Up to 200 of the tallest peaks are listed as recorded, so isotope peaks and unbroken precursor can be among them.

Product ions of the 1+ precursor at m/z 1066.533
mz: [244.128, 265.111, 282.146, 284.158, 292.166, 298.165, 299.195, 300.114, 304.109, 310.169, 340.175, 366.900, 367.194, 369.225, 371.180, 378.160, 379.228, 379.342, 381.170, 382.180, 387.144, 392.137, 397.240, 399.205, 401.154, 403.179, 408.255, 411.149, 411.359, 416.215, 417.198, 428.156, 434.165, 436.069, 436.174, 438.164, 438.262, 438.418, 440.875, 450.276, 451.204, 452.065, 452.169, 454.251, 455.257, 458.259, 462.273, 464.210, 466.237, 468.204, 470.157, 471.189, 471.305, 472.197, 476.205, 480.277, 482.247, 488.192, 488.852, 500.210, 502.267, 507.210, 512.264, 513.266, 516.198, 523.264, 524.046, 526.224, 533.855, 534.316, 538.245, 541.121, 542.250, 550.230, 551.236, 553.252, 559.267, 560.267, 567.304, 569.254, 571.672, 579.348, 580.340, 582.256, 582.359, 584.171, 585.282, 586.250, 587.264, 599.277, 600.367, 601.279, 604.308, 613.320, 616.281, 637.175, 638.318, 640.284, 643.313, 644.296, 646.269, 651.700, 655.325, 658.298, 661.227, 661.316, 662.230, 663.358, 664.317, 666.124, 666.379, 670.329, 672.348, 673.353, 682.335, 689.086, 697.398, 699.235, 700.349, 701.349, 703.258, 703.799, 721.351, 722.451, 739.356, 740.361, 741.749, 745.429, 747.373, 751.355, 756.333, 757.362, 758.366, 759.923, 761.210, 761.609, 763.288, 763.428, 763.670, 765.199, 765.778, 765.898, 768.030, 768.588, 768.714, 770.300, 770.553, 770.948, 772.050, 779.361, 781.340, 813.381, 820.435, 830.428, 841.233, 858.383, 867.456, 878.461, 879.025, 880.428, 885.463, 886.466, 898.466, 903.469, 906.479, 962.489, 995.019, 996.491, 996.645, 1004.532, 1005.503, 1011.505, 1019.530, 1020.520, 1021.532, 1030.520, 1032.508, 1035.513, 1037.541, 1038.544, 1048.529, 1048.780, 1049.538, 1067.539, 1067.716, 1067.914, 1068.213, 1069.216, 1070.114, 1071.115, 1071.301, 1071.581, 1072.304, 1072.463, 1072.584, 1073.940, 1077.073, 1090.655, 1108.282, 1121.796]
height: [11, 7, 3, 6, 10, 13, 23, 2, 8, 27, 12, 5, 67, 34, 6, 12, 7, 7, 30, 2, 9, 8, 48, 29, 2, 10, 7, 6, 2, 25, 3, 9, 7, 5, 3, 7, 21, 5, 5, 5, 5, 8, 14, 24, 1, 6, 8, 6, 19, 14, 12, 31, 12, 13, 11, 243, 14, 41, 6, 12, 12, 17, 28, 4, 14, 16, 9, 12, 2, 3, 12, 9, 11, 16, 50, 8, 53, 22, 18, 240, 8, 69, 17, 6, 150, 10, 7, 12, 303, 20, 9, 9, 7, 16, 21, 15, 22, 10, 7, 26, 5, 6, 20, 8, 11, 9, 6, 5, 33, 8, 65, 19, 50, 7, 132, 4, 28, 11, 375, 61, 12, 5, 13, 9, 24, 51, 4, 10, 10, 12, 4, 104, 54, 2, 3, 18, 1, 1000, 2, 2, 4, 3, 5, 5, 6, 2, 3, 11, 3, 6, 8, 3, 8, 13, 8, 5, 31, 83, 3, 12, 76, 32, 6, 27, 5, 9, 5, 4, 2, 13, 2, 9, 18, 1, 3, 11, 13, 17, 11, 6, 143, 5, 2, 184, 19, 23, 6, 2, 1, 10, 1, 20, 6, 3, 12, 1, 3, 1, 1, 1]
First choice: STDPSVLGKY, probability 99%
Formula: C47H75N11O17
Monoisotopic mass: 1065.5342 Da
Intensity explained: 65%
Protein: Transcription factor HES-1 (HES1, Q14469)
Taxon: Homo sapiens
Neutral mass: 1065.526 Da
Labelled peaks:
- 284.158: internal PSV
- 292.166: y2-18
- 300.114: internal DPS
- 304.109: b3
- 310.169: y2
- 367.194: y3
- 397.240: internal PSVL
- 462.273: y4-18
- 480.277: y4
- 488.192: b5
- 559.267: a6
- 560.267: a6 isotope
- 569.254: b6-18
- 579.348: y5
- 582.359: internal PSVLGK
- 587.264: b6
- 666.379: y6
- 672.348: a7
- 673.353: a7 isotope
- 682.335: b7-18
- 700.349: b7
- 701.349: b7 isotope
- 739.356: b8-18
- 745.429: y7-18
- 757.362: b8
- 758.366: b8 isotope
- 763.428: y7
- 867.456: b9-18
- 878.461: y8
- 885.463: b9
- 886.466: b9 isotope
- 962.489: y9-17
- 1048.529: precursor-18
- 1049.538: precursor-18 isotope

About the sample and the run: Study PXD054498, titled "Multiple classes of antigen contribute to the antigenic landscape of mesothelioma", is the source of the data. organism=Homo sapiens. Conditions of this sample: material: pleural effusion cells; clinical group: epithelioid malignant pleural mesothelioma; extract: HLA class I peptides (W6/32 immunoprecipitation). The peptides were analyzed without enzymatic digestion. Measured on Bruker Daltonics timsTOF series.